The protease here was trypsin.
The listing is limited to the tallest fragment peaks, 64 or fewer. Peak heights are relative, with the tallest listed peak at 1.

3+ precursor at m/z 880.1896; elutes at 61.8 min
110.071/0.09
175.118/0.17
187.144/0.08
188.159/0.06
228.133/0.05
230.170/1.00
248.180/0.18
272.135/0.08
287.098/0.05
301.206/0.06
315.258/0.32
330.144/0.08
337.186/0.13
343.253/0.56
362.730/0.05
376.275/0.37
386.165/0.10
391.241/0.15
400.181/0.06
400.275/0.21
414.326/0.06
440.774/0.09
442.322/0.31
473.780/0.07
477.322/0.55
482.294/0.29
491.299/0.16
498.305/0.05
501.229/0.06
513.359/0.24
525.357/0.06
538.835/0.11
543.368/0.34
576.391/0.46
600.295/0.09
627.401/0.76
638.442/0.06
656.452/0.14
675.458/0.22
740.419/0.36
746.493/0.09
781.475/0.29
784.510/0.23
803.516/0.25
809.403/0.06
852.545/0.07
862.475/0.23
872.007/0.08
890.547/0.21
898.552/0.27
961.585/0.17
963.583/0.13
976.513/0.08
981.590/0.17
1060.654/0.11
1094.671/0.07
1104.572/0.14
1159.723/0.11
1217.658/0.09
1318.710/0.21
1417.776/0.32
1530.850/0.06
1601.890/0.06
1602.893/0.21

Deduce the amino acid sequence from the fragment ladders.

Precursor (3+) at m/z 880.1896: neutral mass 2637.547 Da.

The y ions, taken from the C-terminus, build up from water plus a proton (19.018):
y1 376.275: +357.257 = K(+229.16)
y2 477.322: +101.047 = T
y3 576.391: +99.069 = V
y4 675.458: +99.067 = V
y5 746.493: +71.035 = A
y6 803.516: +57.023 = G
y7 890.547: +87.031 = S
y8 961.585: +71.038 = A
y9 1060.654: +99.069 = V
y10 1159.723: +99.069 = V
Interval from the last y ion to the full peptide (MH+): 1478.83 = a gap that this step does not resolve

Reading from the N-terminal end, the b series starts at a proton (1.007):
b1 301.206: +300.199 = A with the terminal +229.16
b2 400.275: +99.069 = V
b3 513.359: +113.084 = L/I
b4 627.401: +114.042 = N
b6 781.475: +154.074 = a gap that could be G + P
b8 981.590: +200.115 = a gap that could be L/I + S, or T + V
b9 1094.671: +113.081 = L/I

Given the precursor mass, the b ion at 1094.671 and the y ion at 1159.723 break bonds that are 385.17 apart: a gap that this step does not resolve

That gives (+229.16)-AVLN[154.074][200.115]L[385.17]VVASGAVVTK(+229.16); these steps do not settle the rest. Read L as L or I.

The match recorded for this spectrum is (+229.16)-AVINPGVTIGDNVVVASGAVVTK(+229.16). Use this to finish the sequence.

PG weighs 154.074, for the gap of 154.074.
VT weighs 200.116, for the gap of 200.115.
GDNV weighs 385.160, for the gap of 385.17.
Total: 2637.547 Da calculated, 2637.547 Da from the precursor.

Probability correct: 99%
Ions assigned:
| m/z | ion |
|---|---|
| 228.13 | internal GAV |
| 230.17 | whole tag |
| 287.10 | internal GDN |
| 301.21 | b1 |
| 376.28 | y1 |
| 386.17 | internal GDNV |
| 400.18 | internal IGDN |
| 400.28 | b2 |
| 477.32 | y2 |
| 513.36 | b3 |
| 576.39 | y3 |
| 627.40 | b4 |
| 675.46 | y4 |
| 746.49 | y5 |
| 781.48 | b6 |
| 803.52 | y6 |
| 890.55 | y7 |
| 961.59 | y8 |
| 963.58 | b8-H2O |
| 981.59 | b8 |
| 1060.65 | y9 |
| 1094.67 | b9 |
| 1159.72 | y10 |